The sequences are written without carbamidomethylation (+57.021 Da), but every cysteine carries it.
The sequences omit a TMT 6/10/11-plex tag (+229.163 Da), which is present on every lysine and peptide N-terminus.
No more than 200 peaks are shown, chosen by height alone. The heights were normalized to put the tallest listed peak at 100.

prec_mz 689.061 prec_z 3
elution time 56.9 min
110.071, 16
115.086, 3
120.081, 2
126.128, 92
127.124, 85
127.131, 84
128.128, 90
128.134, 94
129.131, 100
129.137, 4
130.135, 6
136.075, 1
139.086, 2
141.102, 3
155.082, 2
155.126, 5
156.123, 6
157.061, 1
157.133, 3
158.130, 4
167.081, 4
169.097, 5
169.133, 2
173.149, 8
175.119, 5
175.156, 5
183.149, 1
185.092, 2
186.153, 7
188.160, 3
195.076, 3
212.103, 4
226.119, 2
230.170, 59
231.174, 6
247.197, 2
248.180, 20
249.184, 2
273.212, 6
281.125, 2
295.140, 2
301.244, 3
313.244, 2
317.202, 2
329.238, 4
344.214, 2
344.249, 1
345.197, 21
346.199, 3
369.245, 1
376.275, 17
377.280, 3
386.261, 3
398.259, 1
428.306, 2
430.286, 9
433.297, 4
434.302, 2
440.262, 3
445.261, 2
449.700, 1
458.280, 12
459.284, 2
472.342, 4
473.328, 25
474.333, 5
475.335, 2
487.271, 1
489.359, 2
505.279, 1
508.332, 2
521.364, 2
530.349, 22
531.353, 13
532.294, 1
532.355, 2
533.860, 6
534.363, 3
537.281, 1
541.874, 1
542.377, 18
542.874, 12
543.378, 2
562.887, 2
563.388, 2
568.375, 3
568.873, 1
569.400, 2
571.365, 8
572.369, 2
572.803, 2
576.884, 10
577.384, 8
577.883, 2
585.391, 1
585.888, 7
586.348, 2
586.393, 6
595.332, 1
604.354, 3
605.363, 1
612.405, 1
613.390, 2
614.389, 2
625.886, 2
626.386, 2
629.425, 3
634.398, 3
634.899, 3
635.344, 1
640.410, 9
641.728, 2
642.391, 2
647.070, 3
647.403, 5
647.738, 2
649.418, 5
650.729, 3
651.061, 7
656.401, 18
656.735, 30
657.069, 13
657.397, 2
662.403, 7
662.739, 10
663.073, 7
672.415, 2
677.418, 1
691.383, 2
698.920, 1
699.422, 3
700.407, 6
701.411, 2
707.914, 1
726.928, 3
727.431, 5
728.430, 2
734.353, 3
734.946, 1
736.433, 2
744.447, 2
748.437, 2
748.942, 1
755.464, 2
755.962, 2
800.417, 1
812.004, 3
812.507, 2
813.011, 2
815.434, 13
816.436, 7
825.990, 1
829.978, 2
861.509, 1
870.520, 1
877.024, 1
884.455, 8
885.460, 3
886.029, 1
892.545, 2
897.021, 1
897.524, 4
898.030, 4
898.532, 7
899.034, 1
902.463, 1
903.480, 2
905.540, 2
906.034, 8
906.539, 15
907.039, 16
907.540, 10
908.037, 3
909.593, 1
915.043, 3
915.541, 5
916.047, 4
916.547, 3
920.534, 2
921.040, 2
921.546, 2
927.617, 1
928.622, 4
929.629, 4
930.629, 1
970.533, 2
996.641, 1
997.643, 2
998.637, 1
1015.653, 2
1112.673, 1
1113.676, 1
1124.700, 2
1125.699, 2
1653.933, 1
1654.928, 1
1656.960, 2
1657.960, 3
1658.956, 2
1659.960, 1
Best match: DLLEDS(+79.97)PKRPK [99%]
Intensity explained: 65% | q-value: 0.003 | Protein: Hepatoma-derived growth factor (HDGF, P51858) | Position in protein: 160-170 | Taxon: Homo sapiens | Precursor neutral mass: 2064.161 Da | Specificity: one end was not made by the enzyme
Fragment matches: 376.275 y1; 473.328 y2; 629.425 y3; 542.377 y5 2+; 345.197 b1; 458.280 b2; 571.365 b3; 700.407 b4; 815.434 b5; 612.405 y3-NH3; 533.860 y5-NH3 2+; 576.884 y6-H3PO4 2+; 634.398 y7-H3PO4 2+; 698.920 y8-H3PO4 2+; 755.464 y9-H3PO4 2+; 812.004 y10-H3PO4 2+; 884.455 b6-H3PO4; 317.202 a1; 430.286 a2; 672.415 a4; 656.401 parent-H3PO4 3+; 230.170 cleaved tag; 126.128 tag reporter; 127.124 tag reporter; 127.131 tag reporter; 128.128 tag reporter; 128.134 tag reporter; 129.131 tag reporter; 129.137 tag reporter; 130.135 tag reporter; 231.174 cleaved tag M+1; 346.199 b1 M+1; 377.280 y1 M+1; 459.284 b2 M+1; 474.333 y2 M+1; 475.335 y2 M+2; 534.363 y5-NH3 2+ M+1; 542.874 y5 2+ M+1; 543.378 y5 2+ M+2; 572.369 b3 M+1; 577.384 y6-H3PO4 2+ M+1; 577.883 y6-H3PO4 2+ M+2; 634.899 y7-H3PO4 2+ M+1; 656.735 parent-H3PO4 3+ M+1; 657.069 parent-H3PO4 3+ M+2; 701.411 b4 M+1; 755.962 y9-H3PO4 2+ M+1; 812.507 y10-H3PO4 2+ M+1; 813.011 y10-H3PO4 2+ M+2; 816.436 b5 M+1; 885.460 b6-H3PO4 M+1

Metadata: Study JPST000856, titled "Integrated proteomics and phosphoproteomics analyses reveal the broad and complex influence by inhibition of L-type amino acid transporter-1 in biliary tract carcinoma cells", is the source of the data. The sample material stems from Homo sapiens. Digestion enzyme: trypsin. Which instrument? Q Exactive.